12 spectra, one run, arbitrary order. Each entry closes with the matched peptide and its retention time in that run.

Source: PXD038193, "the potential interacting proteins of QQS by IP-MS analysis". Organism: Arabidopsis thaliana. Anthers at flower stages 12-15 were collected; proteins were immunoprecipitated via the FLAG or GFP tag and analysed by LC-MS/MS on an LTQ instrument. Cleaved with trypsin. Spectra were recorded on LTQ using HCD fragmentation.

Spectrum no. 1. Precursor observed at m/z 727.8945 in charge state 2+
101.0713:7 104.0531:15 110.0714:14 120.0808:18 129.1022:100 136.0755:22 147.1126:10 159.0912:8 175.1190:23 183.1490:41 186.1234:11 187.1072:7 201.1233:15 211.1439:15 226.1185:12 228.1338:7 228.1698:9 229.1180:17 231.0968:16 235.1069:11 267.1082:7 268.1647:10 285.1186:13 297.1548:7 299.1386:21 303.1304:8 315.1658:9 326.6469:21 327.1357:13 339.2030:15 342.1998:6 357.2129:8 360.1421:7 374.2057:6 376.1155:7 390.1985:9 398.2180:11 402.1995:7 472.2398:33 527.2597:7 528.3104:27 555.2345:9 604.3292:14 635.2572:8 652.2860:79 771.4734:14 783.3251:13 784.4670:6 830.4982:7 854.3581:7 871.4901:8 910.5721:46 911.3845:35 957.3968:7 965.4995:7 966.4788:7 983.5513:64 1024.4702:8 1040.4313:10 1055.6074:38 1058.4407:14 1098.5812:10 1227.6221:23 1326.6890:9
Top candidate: KVEDPDLLEQIR
Chance of being right: 99%
Fragment assignments: {"imm Q": 101.0713, "y1": 175.1190, "b2-NH3": 211.1439, "b2": 228.1698, "b3-H2O": 339.2030, "internal-DLL": 342.1998, "b3": 357.2129, "b7-H2O++": 390.1985, "b4": 472.2398, "y6": 771.4734, "y8": 983.5513, "y9": 1098.5812, "y10": 1227.6221, "y11": 1326.6890}
RT: 33.5 min

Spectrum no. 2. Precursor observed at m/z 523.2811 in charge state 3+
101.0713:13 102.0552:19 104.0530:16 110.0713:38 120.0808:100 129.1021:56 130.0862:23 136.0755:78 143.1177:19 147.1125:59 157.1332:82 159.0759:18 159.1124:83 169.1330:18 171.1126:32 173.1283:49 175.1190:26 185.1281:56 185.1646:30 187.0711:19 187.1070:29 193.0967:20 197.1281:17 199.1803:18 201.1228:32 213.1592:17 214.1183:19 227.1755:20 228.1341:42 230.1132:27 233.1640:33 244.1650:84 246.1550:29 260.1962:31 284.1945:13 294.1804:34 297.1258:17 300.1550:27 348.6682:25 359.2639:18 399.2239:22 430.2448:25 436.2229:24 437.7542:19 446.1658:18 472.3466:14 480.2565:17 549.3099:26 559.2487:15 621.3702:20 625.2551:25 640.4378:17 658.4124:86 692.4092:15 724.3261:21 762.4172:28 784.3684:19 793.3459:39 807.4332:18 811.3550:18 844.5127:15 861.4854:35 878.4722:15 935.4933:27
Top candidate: SVEHDGVSVGEIVLK
Chance of being right: 99%
Fragment assignments: {"imm E": 102.0552, "imm H": 110.0713, "y1-H2O": 129.1021, "y1-NH3": 130.0862, "y1": 147.1125, "a2": 159.1124, "b2": 187.1070, "y2": 260.1962, "internal-GEI": 300.1550, "y3": 359.2639, "internal-VGEI": 399.2239, "y4": 472.3466, "y11-H2O++": 549.3099, "b6": 625.2551, "y6": 658.4124, "b7": 724.3261, "b8-H2O": 793.3459, "b8": 811.3550, "y8": 844.5127}
RT: 34.6 min

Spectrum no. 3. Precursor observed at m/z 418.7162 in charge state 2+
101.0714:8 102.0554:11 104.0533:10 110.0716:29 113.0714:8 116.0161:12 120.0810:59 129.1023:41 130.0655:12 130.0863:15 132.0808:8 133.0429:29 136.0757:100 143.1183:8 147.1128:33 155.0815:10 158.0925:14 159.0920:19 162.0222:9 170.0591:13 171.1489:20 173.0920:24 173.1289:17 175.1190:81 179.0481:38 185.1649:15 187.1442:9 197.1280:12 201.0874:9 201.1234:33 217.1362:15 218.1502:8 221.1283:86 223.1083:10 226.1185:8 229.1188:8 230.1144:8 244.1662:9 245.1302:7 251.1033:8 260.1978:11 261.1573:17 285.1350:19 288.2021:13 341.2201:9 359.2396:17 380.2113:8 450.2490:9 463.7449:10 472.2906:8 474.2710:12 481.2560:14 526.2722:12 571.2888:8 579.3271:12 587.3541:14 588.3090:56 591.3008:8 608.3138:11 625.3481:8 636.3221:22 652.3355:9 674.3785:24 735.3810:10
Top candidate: TFNDALR
Chance of being right: 99%
Fragment assignments: {"imm F": 120.0810, "y1-NH3": 158.0925, "y1": 175.1190, "a2": 221.1283, "y2": 288.2021, "y3": 359.2396, "y4": 474.2710, "y5-NH3": 571.2888, "y5": 588.3090, "y6": 735.3810}
RT: 15.7 min

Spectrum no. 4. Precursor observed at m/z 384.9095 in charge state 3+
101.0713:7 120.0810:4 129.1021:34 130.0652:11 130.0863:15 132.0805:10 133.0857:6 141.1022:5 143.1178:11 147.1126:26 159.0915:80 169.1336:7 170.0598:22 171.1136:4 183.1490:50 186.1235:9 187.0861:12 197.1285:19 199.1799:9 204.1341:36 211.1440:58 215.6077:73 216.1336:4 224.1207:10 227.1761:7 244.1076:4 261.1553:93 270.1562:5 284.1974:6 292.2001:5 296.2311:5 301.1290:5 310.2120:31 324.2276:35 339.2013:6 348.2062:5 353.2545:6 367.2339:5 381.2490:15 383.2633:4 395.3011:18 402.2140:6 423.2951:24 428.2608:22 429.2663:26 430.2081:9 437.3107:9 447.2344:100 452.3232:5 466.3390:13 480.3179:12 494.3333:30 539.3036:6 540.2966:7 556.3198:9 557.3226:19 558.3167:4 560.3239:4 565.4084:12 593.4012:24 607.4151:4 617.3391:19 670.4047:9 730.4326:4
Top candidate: VPLILGIWGGK
Chance of being right: 99%
Fragment assignments: {"y1-H2O": 129.1021, "y1-NH3": 130.0863, "internal-LG-CO": 143.1178, "y1": 147.1126, "imm W": 159.0915, "a2": 169.1336, "internal-LG": 171.1136, "internal-PL-CO": 183.1490, "y2-H2O": 186.1235, "b2": 197.1285, "internal-LI-CO": 199.1799, "y2": 204.1341, "internal-PL": 211.1440, "y4-NH3++": 215.6077, "y4++": 224.1207, "internal-LI": 227.1761, "internal-WG": 244.1076, "y3": 261.1553, "internal-ILG": 284.1974, "b3-H2O": 292.2001, "internal-WGG": 301.1290, "b3": 310.2120, "internal-PLI": 324.2276, "a4": 395.3011, "b4": 423.2951, "y4-NH3": 430.2081, "internal-PLIL": 437.3107, "y4": 447.2344, "internal-PLILG": 494.3333, "y5": 560.3239, "a6": 565.4084, "b6": 593.4012, "internal-PLILGI": 607.4151, "y6": 617.3391}
RT: 52.9 min

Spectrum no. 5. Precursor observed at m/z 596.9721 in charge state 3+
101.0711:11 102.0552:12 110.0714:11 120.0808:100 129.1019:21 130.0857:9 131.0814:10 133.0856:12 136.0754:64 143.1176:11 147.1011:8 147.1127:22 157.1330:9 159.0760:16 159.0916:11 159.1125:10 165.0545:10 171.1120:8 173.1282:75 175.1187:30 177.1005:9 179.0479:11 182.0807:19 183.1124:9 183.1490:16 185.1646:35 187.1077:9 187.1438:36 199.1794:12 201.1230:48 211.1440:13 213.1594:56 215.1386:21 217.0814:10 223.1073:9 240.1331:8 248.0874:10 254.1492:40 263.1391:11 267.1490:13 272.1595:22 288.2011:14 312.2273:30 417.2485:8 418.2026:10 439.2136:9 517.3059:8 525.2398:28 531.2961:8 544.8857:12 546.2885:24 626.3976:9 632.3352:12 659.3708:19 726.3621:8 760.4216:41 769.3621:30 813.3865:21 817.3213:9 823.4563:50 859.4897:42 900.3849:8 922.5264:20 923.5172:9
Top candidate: SLDTDNNGIVTLEELR
Chance of being right: 99%
Fragment assignments: {"imm E": 102.0552, "a2": 173.1282, "y1": 175.1187, "b2-H2O": 183.1124, "b2": 201.1230, "y2": 288.2011, "y3": 417.2485, "y4": 546.2885, "y5": 659.3708, "y6": 760.4216, "b8": 817.3213, "y7": 859.4897}
RT: 47.0 min

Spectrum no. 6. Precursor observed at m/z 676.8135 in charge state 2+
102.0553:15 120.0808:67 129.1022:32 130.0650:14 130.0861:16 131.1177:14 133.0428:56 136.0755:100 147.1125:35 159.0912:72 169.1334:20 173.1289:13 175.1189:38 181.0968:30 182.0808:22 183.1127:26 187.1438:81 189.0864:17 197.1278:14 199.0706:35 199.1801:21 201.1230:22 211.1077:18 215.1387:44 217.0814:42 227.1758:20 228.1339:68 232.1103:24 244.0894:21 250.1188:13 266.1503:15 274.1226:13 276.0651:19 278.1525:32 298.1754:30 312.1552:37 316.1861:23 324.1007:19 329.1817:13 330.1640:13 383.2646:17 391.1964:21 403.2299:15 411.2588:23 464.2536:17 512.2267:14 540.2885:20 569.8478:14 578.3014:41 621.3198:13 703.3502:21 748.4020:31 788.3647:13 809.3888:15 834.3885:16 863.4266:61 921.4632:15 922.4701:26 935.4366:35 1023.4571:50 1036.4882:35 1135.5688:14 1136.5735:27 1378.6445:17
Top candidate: ESLC(+57.02)DAVNSVMK
Chance of being right: 99%
Fragment assignments: {"a1": 102.0553, "y1-H2O": 129.1022, "y1-NH3": 130.0861, "imm C(cam)": 133.0428, "y1": 147.1125, "a2": 189.0864, "b2-H2O": 199.0706, "b2": 217.0814, "y2": 278.1525, "b3-H2O": 312.1552, "b3": 330.1640, "y4": 464.2536, "y9++": 512.2267, "y5": 578.3014, "y7": 748.4020, "y8": 863.4266, "y9": 1023.4571}
RT: 41.1 min

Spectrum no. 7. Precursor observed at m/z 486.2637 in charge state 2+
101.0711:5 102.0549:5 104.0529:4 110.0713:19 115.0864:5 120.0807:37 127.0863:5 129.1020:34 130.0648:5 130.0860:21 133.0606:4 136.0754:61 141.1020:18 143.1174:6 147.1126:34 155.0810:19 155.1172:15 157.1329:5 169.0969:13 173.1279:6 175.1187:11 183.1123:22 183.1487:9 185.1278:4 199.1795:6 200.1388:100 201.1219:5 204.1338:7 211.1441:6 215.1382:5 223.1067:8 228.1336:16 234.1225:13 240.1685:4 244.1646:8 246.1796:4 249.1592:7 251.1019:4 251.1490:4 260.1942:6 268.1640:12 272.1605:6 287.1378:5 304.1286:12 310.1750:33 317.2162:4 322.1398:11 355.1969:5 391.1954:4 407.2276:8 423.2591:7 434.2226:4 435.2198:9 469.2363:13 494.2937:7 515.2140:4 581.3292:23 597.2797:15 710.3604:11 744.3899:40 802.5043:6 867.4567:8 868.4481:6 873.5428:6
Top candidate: NLYSAIYK
Chance of being right: 99%
Fragment assignments: {"y1-H2O": 129.1020, "y1-NH3": 130.0860, "imm Y": 136.0754, "y1": 147.1126, "internal-AI-CO": 157.1329, "internal-AI": 185.1278, "a2": 200.1388, "internal-YS-CO": 223.1067, "b2": 228.1336, "internal-YS": 251.1019, "internal-SAI": 272.1605, "internal-YSA-H2O": 304.1286, "y2": 310.1750, "internal-YSA": 322.1398, "b3": 391.1954, "y3": 423.2591, "internal-LYSA": 435.2198, "y4": 494.2937, "y5": 581.3292, "y6": 744.3899}
RT: 28.0 min

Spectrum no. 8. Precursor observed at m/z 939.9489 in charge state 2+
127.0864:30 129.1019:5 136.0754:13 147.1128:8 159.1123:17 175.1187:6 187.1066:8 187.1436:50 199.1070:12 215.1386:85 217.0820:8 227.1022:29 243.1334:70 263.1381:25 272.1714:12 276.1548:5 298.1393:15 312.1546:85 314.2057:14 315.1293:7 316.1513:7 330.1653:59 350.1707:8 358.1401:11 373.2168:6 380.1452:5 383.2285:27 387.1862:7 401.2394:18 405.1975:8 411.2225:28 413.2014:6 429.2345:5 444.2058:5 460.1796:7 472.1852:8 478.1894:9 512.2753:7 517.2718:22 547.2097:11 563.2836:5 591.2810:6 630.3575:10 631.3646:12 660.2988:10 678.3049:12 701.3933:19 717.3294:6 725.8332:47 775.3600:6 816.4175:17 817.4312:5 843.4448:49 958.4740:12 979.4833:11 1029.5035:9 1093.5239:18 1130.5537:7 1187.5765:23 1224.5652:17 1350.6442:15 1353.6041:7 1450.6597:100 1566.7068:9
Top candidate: LESVPEMNYDALGSTPR
Chance of being right: 99%
Fragment assignments: {"imm Y": 136.0754, "internal-SV-CO": 159.1123, "y1": 175.1187, "internal-SV": 187.1066, "internal-TP": 199.1070, "a2": 215.1386, "internal-ES": 217.0820, "internal-PE": 227.1022, "b2": 243.1334, "y2": 272.1714, "internal-ESV-H2O": 298.1393, "b3-H2O": 312.1546, "internal-ESV": 316.1513, "b3": 330.1653, "internal-PEM": 358.1401, "y3": 373.2168, "a4": 401.2394, "b4-H2O": 411.2225, "internal-ESVP": 413.2014, "b4": 429.2345, "internal-PEMN": 472.1852, "y5": 517.2718, "y6": 630.3575, "y7": 701.3933, "y13++": 725.8332, "y8": 816.4175, "y9": 979.4833, "y10": 1093.5239, "y11": 1224.5652, "y12": 1353.6041, "y13": 1450.6597}
RT: 39.7 min

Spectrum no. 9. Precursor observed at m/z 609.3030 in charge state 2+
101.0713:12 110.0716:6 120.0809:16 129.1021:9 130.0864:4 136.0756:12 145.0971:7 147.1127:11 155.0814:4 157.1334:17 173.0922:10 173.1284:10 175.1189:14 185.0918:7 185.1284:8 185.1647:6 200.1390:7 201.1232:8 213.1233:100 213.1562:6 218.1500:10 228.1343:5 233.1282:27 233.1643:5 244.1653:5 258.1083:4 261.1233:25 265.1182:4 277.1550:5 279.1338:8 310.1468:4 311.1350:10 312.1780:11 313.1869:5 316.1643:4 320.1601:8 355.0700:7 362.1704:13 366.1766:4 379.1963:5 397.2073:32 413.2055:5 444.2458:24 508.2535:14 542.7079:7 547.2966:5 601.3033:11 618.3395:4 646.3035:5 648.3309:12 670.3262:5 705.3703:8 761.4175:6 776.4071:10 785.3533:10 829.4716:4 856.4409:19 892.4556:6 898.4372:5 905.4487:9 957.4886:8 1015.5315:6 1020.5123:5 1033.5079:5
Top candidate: TAFIDAATDHR
Chance of being right: 90%
Fragment assignments: {"imm H": 110.0716, "imm F": 120.0809, "a2": 145.0971, "b2-H2O": 155.0814, "b2": 173.0922, "y1": 175.1189, "y2": 312.1780, "b3": 320.1601, "b6-H2O": 601.3033, "y6": 670.3262, "y7": 785.3533, "y8": 898.4372}
Probable co-eluting peptide: PYTPISDPEAK (2+, m/z 609.31): y1 147.1127, y2 218.1500, b2 261.1233, b3 362.1704, y4 444.2458, y6 646.3035, y8 856.4409, y9 957.4886
RT: 18.8 min

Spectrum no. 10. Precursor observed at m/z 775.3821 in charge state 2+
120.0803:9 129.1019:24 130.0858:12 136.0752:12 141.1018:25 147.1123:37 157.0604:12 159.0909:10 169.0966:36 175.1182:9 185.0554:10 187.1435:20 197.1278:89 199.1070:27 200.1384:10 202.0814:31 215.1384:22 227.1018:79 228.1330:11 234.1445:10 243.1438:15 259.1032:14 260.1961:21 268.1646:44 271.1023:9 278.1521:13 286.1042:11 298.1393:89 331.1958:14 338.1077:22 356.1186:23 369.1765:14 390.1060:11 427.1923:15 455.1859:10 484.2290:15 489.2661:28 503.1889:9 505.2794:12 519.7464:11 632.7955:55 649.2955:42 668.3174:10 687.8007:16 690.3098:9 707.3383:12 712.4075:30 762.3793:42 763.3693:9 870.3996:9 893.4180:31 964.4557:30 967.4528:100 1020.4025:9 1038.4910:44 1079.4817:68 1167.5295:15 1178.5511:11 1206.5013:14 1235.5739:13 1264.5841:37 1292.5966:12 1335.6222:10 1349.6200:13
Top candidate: ITAPEAPYSDNIMK
Chance of being right: 99%
Fragment assignments: {"y1-H2O": 129.1019, "y1-NH3": 130.0858, "imm Y": 136.0752, "y1": 147.1123, "a2": 187.1435, "b2-H2O": 197.1278, "b2": 215.1384, "b3-H2O": 268.1646, "y2": 278.1521, "internal-APE": 298.1393, "internal-APEA": 369.1765, "y7-NH3++": 427.1923, "y8++": 484.2290, "y4": 505.2794, "y9++": 519.7464, "y11++": 632.7955, "y12++": 668.3174, "y6-NH3": 690.3098, "y6": 707.3383, "y7": 870.3996, "y8": 967.4528, "y9": 1038.4910, "y10": 1167.5295, "y11": 1264.5841, "y12": 1335.6222}
Probable co-eluting peptide: SNGGGVDAMLC(+57.02)GGDIK (2+, m/z 775.85): b2 202.0814, b3 259.1032, y2 260.1961, y5 489.2661, y6 649.2955, y7 762.3793, y8 893.4180, y9 964.4557, y10 1079.4817, y11 1178.5511, y12 1235.5739, y13 1292.5966, y14 1349.6200
RT: 32.0 min

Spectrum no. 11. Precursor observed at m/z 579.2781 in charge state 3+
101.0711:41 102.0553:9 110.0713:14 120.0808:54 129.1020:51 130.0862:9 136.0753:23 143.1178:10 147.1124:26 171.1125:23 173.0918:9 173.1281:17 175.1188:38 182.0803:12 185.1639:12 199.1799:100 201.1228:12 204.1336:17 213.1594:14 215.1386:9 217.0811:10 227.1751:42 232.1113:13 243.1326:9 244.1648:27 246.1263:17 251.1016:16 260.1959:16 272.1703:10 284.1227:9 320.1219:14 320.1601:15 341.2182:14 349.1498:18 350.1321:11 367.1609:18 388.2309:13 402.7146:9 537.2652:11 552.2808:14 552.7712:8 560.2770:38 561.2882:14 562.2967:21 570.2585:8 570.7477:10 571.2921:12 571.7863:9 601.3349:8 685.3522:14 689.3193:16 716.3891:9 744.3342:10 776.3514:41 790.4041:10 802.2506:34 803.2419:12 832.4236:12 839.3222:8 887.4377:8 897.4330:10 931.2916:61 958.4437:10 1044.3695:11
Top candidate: LGSKPDSFQSEGDNVR
Chance of being right: 99%
Fragment assignments: {"imm Q": 101.0711, "imm E": 102.0553, "imm F": 120.0808, "a2": 143.1178, "b2": 171.1125, "y1": 175.1188, "internal-DSF": 350.1321, "y3": 388.2309, "y5": 560.2770, "b7": 685.3522, "y6": 689.3193, "y7": 776.3514, "b8": 832.4236}
RT: 14.5 min

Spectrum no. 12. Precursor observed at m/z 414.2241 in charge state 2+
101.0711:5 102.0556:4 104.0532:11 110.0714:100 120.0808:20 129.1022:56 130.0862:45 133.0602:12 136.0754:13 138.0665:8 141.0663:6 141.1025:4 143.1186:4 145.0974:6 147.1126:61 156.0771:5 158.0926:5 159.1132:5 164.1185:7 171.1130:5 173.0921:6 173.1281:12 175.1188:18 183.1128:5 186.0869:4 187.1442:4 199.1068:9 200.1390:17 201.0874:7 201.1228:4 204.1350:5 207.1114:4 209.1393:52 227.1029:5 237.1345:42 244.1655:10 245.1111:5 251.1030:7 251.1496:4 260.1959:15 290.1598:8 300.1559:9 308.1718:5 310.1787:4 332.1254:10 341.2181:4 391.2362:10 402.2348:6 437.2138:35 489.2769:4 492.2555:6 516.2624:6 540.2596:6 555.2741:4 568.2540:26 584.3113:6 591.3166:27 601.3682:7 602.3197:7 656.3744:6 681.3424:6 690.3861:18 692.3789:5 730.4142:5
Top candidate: HVAEMLK
Chance of being right: 99%
Fragment assignments: {"imm E": 102.0556, "imm M": 104.0532, "imm H": 110.0714, "y1-H2O": 129.1022, "y1-NH3": 130.0862, "internal-VA-CO": 143.1186, "y1": 147.1126, "internal-VA": 171.1130, "internal-AE-CO": 173.0921, "internal-AE": 201.0874, "a2": 209.1393, "b2": 237.1345, "y2": 260.1959, "b3-H2O": 290.1598, "internal-VAE": 300.1559, "b3": 308.1718, "internal-AEM": 332.1254, "y3": 391.2362, "b4": 437.2138, "a5": 540.2596, "b5": 568.2540, "y5": 591.3166, "b6": 681.3424, "y6": 690.3861}
RT: 8.9 min